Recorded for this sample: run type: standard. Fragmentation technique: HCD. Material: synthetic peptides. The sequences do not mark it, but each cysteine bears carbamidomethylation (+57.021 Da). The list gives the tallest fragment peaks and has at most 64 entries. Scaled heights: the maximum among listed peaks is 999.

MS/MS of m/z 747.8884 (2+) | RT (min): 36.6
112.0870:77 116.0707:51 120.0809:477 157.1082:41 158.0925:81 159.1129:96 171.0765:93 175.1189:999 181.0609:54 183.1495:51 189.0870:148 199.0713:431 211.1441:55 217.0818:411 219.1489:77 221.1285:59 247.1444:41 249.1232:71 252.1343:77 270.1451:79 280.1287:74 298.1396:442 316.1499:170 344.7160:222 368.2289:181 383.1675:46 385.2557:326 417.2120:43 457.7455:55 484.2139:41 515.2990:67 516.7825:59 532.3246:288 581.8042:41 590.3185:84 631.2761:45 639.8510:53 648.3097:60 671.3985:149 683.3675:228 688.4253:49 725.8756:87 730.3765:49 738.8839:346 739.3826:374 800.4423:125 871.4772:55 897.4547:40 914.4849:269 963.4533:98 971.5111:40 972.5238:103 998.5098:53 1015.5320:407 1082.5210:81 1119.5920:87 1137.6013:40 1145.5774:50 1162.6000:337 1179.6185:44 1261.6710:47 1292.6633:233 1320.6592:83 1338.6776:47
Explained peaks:
imm R-NH3 112.0870
imm F 120.0809
y1-H2O 157.1082
y1-NH3 158.0925
y1 175.1189
internal PL-CO 183.1495
a2 189.0870
b2-H2O 199.0713
internal PL 211.1441
b2 217.0818
internal VF-CO 219.1489
internal FT-CO 221.1285
internal VF 247.1444
internal FT 249.1232
b3-H2O 298.1396
b3 316.1499
y3-NH3 368.2289
y3 385.2557
y7-NH3(2+) 457.7455
y4-NH3 515.2990
y8(2+) 516.7825
y4 532.3246
y9-NH3(2+) 581.8042
y9(2+) 590.3185
y10(2+) 639.8510
y5-NH3 671.3985
y11(2+) 683.3675
y5 688.4253
p-H2O(2+) 738.8839
p-NH3(2+) 739.3826
y6-NH3 800.4423
y7-NH3 914.4849
b8 963.4533
y8-NH3 1015.5320
y9-NH3 1162.6000
y9 1179.6185
y10-NH3 1261.6710
a11 1292.6633
b11 1320.6592
What it could be:
1) ESVFTNERFPLR, probability 0.99
Formula: C67H103N19O20; Calculated mass: 1493.7627 Da; Error: -0.3 ppm; Order taken from the database: T5-E7, P10-L11